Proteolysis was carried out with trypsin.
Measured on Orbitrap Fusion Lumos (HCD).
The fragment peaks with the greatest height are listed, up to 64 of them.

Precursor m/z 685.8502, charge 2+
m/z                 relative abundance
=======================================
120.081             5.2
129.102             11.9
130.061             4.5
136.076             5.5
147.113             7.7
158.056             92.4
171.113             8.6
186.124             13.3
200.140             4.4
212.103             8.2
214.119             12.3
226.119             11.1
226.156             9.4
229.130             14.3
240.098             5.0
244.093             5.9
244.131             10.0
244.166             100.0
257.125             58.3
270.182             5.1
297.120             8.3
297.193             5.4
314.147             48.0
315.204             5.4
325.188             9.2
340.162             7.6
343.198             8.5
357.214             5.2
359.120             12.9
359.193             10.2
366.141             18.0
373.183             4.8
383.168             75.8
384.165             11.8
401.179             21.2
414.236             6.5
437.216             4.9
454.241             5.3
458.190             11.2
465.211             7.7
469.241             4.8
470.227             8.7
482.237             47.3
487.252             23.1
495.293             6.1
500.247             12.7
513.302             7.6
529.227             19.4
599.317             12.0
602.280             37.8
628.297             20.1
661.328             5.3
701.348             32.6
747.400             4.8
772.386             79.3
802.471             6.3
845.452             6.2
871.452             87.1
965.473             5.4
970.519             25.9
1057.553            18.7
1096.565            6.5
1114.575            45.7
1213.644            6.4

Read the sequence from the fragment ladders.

A neutral mass of 1369.686 Da follows from the precursor at m/z 685.8502 with charge 2+.

The y series is read from the C-terminus and starts from water plus a proton (19.018):
y1 147.113: +128.095 = K
y2 244.166: +97.053 = P
y3 359.193: +115.027 = D
y4 487.252: +128.059 = Q
y5 602.280: +115.028 = D
y6 701.348: +99.068 = V
y7 772.386: +71.038 = A
y8 871.452: +99.066 = V
y9 970.519: +99.067 = V
y10 1057.553: +87.034 = S
y11 1114.575: +57.022 = G
y12 1213.644: +99.069 = V
Remaining mass between the last y ion and MH+: 157.05 = N with the terminal +43.01

Start at 1.007 (a proton) and follow the b series from the N-terminus:
b1 158.056: +157.049 = N with the terminal +43.01
b2 257.125: +99.069 = V
b3 314.147: +57.022 = G
b4 401.179: +87.032 = S
b5 500.247: +99.068 = V
b6 599.317: +99.070 = V

Result: (+43.01)-NVGSVVAVDQDPK, 1369.684 Da (calculated).

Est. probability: 90%
Fragment annotation:
  129.10 y1-H2O
  130.06 a1
  147.11 y1
  158.06 b1
  171.11 int VA
  226.12 int VGS-H2O
  226.16 y2-H2O
  229.13 a2
  240.10 b2-NH3
  244.09 int DQ
  244.13 int VGS
  244.17 y2
  257.13 b2
  270.18 int VVA
  297.12 b3-NH3
  314.15 b3
  343.20 int VGSV
  357.21 int SVVA
  359.12 int DQD
  359.19 y3
  373.18 a4
  383.17 b4-H2O
  401.18 b4
  458.19 int VDQD
  469.24 y4-H2O
  470.23 y4-NH3
  482.24 b5-H2O
  487.25 y4
  500.25 b5
  599.32 b6
  602.28 y5
  701.35 y6
  772.39 y7
  871.45 y8
  970.52 y9
  1057.55 y10
  1096.57 y11-H2O
  1114.58 y11
  1213.64 y12